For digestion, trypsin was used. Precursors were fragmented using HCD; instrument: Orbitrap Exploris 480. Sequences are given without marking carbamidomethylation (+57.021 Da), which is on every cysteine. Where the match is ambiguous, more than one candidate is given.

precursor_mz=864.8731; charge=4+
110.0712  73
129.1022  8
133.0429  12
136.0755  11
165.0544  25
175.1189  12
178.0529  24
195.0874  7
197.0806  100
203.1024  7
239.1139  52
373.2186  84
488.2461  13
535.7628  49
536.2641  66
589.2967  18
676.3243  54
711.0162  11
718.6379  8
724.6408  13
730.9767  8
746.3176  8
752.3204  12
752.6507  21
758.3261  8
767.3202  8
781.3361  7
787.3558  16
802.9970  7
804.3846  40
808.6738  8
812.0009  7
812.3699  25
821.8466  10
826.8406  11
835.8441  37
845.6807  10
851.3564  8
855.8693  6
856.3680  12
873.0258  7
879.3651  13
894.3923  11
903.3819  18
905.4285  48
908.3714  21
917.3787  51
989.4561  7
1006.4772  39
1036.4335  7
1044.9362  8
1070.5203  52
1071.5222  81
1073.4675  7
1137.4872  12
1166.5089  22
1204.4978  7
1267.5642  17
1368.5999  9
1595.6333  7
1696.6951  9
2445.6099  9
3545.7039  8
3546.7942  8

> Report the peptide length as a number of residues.
Peptide length = 30 residues.

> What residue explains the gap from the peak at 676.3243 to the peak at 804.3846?
The interval measures 128.0603 and matches glutamine (Q), residue mass 128.0586.

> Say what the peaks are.
175.1189 (y_1), 373.2186 (y_3), 488.2461 (y_4), 589.2967 (y_5), 676.3243 (y_6), 804.3846 (y_7), 905.4285 (y_8), 1006.4772 (y_9), 1166.5089 (y_10), 1267.5642 (y_11), 1368.5999 (y_12), 812.3699 (y_15++), 1073.4675 (y_28+++), 239.1139 (b_2), 746.3176 (b_7), 767.3202 (b_13++), 835.8441 (b_14++), 917.3787 (b_15++), 1044.9362 (b_18++), 851.3564 (b_22+++), 787.3558 (y_7-NH3), 989.4561 (y_9-NH3), 758.3261 (b_13-H2O++), 826.8406 (b_14-H2O++), 908.3714 (b_15-H2O++), 1036.4335 (b_18-NH3++), 1137.4872 (b_20-NH3++), 203.1024 (int. TT), 110.0712 (Imm-H), 133.0429 (Imm-C(cam)), 136.0755 (Imm-Y)

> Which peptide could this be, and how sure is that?
HTFGMATEEEDREHYPGTTTCTTQSTDPTR
Confidence: firm, 99%
Could also be: none close

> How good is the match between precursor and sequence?
The calculated m/z comes out at 864.8730, for an error of +0.1 ppm.